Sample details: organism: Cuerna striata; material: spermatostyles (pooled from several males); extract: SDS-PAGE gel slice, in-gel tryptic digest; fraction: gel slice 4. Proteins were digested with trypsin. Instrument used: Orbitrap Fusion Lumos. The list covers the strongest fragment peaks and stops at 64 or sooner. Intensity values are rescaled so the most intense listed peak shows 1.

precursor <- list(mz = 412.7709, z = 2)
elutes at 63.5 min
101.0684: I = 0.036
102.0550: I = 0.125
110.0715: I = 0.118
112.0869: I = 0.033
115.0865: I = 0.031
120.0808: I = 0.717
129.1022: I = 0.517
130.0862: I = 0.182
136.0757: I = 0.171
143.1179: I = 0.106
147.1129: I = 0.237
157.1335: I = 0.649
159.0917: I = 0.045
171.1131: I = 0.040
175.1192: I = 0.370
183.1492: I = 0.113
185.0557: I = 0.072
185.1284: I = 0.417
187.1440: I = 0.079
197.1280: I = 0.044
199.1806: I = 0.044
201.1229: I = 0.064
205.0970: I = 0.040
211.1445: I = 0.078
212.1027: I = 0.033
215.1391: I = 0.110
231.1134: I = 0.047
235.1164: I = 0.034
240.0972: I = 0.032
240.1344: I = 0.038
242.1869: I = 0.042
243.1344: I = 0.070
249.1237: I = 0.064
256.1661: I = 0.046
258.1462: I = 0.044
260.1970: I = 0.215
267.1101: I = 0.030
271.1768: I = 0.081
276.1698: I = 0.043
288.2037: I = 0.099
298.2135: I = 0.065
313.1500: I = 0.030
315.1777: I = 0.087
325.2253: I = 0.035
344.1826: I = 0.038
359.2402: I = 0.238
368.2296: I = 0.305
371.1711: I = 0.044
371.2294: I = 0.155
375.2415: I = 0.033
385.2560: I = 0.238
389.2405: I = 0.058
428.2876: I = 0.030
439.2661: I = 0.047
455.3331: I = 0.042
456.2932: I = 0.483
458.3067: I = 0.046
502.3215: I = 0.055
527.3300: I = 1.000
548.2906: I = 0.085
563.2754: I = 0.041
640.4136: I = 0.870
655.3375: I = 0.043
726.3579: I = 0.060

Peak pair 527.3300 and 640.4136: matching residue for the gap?
Peak-to-peak difference 113.0836; matches leucine or isoleucine (L/I), residue mass 113.0841.

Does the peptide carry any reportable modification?
Negative.

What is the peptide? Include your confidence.
ALLAAPLR 0.99

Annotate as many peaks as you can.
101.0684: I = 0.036 [unassigned]
102.0550: I = 0.125 [unassigned]
110.0715: I = 0.118 [unassigned]
112.0869: I = 0.033 [Imm-R-NH3]
115.0865: I = 0.031 [unassigned]
120.0808: I = 0.717 [unassigned]
129.1022: I = 0.517 [unassigned]
130.0862: I = 0.182 [unassigned]
136.0757: I = 0.171 [unassigned]
143.1179: I = 0.106 [unassigned]
147.1129: I = 0.237 [unassigned]
157.1335: I = 0.649 [a2]
159.0917: I = 0.045 [unassigned]
171.1131: I = 0.040 [unassigned]
175.1192: I = 0.370 [y1]
183.1492: I = 0.113 [PL-CO internal]
185.0557: I = 0.072 [unassigned]
185.1284: I = 0.417 [b2]
187.1440: I = 0.079 [unassigned]
197.1280: I = 0.044 [unassigned]
199.1806: I = 0.044 [unassigned]
201.1229: I = 0.064 [unassigned]
205.0970: I = 0.040 [unassigned]
211.1445: I = 0.078 [PL internal]
212.1027: I = 0.033 [unassigned]
215.1391: I = 0.110 [unassigned]
231.1134: I = 0.047 [unassigned]
235.1164: I = 0.034 [unassigned]
240.0972: I = 0.032 [unassigned]
240.1344: I = 0.038 [AAP internal]
242.1869: I = 0.042 [unassigned]
243.1344: I = 0.070 [unassigned]
249.1237: I = 0.064 [unassigned]
256.1661: I = 0.046 [LAA internal]
258.1462: I = 0.044 [unassigned]
260.1970: I = 0.215 [unassigned]
267.1101: I = 0.030 [unassigned]
271.1768: I = 0.081 [y2-NH3]
276.1698: I = 0.043 [unassigned]
288.2037: I = 0.099 [y2]
298.2135: I = 0.065 [b3]
313.1500: I = 0.030 [unassigned]
315.1777: I = 0.087 [unassigned]
325.2253: I = 0.035 [unassigned]
344.1826: I = 0.038 [unassigned]
359.2402: I = 0.238 [unassigned]
368.2296: I = 0.305 [y3-NH3]
371.1711: I = 0.044 [unassigned]
371.2294: I = 0.155 [unassigned]
375.2415: I = 0.033 [unassigned]
385.2560: I = 0.238 [y3]
389.2405: I = 0.058 [unassigned]
428.2876: I = 0.030 [unassigned]
439.2661: I = 0.047 [y4-NH3]
455.3331: I = 0.042 [unassigned]
456.2932: I = 0.483 [y4]
458.3067: I = 0.046 [unassigned]
502.3215: I = 0.055 [unassigned]
527.3300: I = 1.000 [y5]
548.2906: I = 0.085 [unassigned]
563.2754: I = 0.041 [unassigned]
640.4136: I = 0.870 [y6]
655.3375: I = 0.043 [unassigned]
726.3579: I = 0.060 [unassigned]

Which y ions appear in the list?
y1, y2, y3, y4, y5 and y6.

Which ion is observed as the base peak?
At m/z 527.3300: y5, corresponding to the last 5 residues (AAPLR), charge 1+.